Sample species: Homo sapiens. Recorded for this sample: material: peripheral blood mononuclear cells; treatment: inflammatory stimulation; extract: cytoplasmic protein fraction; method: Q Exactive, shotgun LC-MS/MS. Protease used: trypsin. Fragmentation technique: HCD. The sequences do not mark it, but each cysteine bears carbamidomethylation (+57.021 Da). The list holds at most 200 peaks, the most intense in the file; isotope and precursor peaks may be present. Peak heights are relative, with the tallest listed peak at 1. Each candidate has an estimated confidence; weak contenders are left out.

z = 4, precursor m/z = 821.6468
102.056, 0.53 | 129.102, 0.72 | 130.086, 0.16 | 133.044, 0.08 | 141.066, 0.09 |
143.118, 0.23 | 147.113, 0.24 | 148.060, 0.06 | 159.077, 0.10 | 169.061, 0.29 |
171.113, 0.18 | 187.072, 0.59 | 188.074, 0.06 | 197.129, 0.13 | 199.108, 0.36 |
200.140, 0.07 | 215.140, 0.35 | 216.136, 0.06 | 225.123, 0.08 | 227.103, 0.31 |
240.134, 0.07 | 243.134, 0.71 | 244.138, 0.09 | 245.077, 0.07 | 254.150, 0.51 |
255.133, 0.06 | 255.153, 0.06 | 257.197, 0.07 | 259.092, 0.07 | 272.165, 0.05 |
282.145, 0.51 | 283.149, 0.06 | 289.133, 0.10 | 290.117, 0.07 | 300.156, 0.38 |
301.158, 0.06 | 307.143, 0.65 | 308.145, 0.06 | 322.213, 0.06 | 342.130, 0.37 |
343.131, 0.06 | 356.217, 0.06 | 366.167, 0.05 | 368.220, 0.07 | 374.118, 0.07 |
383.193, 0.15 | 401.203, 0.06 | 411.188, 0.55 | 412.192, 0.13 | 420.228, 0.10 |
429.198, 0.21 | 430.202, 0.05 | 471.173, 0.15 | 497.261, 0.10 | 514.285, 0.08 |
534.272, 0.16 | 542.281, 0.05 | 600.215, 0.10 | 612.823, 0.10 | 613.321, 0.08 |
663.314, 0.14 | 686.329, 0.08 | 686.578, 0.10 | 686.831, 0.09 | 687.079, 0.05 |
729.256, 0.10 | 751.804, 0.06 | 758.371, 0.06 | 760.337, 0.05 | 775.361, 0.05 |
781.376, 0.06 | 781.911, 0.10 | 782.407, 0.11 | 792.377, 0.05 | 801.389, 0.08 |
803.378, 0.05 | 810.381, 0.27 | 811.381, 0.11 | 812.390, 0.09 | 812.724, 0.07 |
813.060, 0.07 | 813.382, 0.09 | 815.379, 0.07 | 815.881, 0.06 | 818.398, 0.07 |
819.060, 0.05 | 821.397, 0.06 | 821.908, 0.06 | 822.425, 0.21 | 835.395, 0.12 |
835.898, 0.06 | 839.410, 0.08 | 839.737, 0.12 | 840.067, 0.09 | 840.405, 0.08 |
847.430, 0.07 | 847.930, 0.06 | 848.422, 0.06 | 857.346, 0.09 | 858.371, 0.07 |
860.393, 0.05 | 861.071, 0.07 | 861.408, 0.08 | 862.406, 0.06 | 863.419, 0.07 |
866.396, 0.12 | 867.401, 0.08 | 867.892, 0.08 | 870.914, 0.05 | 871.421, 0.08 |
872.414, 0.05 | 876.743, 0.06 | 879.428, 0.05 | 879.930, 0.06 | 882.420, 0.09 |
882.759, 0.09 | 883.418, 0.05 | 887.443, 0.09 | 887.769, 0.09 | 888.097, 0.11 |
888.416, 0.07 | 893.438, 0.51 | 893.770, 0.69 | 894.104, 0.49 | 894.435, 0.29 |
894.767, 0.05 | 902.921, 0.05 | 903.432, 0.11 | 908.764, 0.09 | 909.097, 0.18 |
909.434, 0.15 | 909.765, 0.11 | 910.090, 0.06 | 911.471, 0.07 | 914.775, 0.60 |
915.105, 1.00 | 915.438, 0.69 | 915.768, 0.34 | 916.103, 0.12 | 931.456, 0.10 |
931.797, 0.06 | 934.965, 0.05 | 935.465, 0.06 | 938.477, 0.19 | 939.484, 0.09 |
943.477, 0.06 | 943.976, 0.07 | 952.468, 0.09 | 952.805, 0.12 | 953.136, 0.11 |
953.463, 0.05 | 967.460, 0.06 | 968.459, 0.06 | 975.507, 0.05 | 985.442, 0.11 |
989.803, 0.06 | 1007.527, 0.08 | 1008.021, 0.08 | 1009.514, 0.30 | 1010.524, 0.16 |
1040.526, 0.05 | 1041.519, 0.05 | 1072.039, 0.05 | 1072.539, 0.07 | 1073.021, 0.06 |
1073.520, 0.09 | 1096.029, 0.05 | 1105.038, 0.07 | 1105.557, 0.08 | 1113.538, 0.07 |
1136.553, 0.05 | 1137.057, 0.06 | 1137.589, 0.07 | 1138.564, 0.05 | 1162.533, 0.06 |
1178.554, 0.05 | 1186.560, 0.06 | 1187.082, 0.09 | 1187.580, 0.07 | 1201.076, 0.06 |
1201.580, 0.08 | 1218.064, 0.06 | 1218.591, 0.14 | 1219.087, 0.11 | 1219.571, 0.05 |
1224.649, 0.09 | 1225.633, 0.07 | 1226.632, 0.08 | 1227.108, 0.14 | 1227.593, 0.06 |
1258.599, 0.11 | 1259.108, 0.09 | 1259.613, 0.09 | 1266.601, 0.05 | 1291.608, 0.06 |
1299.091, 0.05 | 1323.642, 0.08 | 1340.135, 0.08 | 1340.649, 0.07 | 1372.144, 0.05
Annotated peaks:
- 147.113: y1
- 307.143: y2
- 420.228: y3
- 534.272: y4
- 663.314: y5
- 810.381: y6
- 938.477: y7
- 1009.514: y8
- 1224.649: y10
- 612.823: y10(2+)
- 815.379: y13(2+)
- 879.428: y14(2+)
- 943.477: y15(2+)
- 1007.527: y16(2+)
- 1072.039: y17(2+)
- 1258.599: y20(2+)
- 839.410: y20(3+)
- 882.420: y21(3+)
- 914.775: y22(3+)
- 952.468: y23(3+)
- 187.072: b2
- 300.156: b3
- 429.198: b4
- 542.281: b5
- 129.102: y1-H2O
- 130.086: y1-NH3
- 289.133: y2-H2O
- 290.117: y2-NH3
- 792.377: y6-H2O
- 847.430: y14-CH4SO(2+)
- 870.914: y14-NH3(2+)
- 934.965: y15-NH3(2+)
- 169.061: b2-H2O
- 282.145: b3-H2O
- 411.188: b4-H2O
- 102.056: a1
- 159.077: a2
- 401.203: a4
- 514.285: a5
- 143.118: int GL-CO
- 171.113: int GL
- 199.108: int PE-CO
- 200.140: int KA
- 215.140: int LE-CO
- 216.136: int SK
- 225.123: int LE-H2O
- 227.103: int PE
- 243.134: int LE
- 245.077: int ED
- 257.197: int KK
- 259.092: int EE
- 342.130: int PED
- 356.217: int LEL
- 374.118: int EDE
- 471.173: int PEDE
- 600.215: int PEDEE
- 729.256: int PEDEEE
- 133.044: immonium C(cam)
- 188.074: b2 13C
- 244.138: int LE 13C
- 283.149: b3-H2O 13C
- 301.158: b3 13C
- 308.145: y2 13C
- 343.131: int PED 13C
- 412.192: b4-H2O 13C
- 430.202: b4 13C
- 613.321: y10(2+) 13C
- 811.381: y6 13C
- 812.390: y6 13C2
- 815.881: y13(2+) 13C
- 839.737: y20(3+) 13C
- 840.067: y20(3+) 13C2
- 840.405: y20(3+) 13C3
- 847.930: y14-CH4SO(2+) 13C
- 871.421: y14-NH3(2+) 13C
- 879.930: y14(2+) 13C
- 882.759: y21(3+) 13C
- 915.105: y22(3+) 13C
- 915.438: y22(3+) 13C2
- 915.768: y22(3+) 13C3
- 935.465: y15-NH3(2+) 13C
- 939.484: y7 13C
- 943.976: y15(2+) 13C
- 952.805: y23(3+) 13C
- 953.136: y23(3+) 13C2
- 953.463: y23(3+) 13C3
- 1008.021: y16(2+) 13C
- 1010.524: y8 13C
- 1072.539: y17(2+) 13C
- 1259.108: y20(2+) 13C
- 1259.613: y20(2+) 13C2
Shortlist:
* EGLELPEDEEEKKKM[Oxidation]EESKAKFENLCK (99%)
Mods: oxidation on M15 | Calculated mass: 3282.5636 Da | Matched intensity: 61% | Bonds covered: 20 of 26 | Precursor neutral mass: 3282.558 Da | Residues the ladder does not order: E1-G2, D8-E10, M15-E17, S18-K19